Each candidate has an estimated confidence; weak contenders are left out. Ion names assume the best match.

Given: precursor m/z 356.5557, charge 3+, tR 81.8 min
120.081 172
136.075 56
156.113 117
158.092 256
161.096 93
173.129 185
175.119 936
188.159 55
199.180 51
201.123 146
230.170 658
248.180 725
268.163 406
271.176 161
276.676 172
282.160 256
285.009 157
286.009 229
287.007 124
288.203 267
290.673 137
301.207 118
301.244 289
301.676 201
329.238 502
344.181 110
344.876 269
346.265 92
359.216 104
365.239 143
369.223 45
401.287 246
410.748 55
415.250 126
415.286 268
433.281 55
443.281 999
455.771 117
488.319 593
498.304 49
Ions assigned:
* 175.12 = y1 +R
* 288.20 = y2 +L
* 401.29 = y3 +L
* 488.32 = y4 +S
* 329.24 = b1 +(tmt)-V
* 443.28 = b2 +N
* 290.67 = b3++ +H
* 158.09 = y1-NH3
* 271.18 = y2-NH3
* 282.16 = b3-NH3++
* 301.24 = a1
* 415.29 = a2
* 173.13 = internal SL-CO
* 201.12 = internal SL
* 230.17 = intact tag
Match: (tmt)-VNHSLLR (99%)
Formula: C44[13C]4H83N14[15N]O12; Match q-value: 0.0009

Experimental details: This sample is of Homo sapiens origin. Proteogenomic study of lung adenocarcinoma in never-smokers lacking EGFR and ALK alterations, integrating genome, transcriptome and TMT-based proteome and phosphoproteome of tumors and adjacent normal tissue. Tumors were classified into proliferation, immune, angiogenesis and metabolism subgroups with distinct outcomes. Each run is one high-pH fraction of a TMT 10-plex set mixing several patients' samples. Digested with trypsin. Which instrument and fragmentation? Q Exactive and HCD.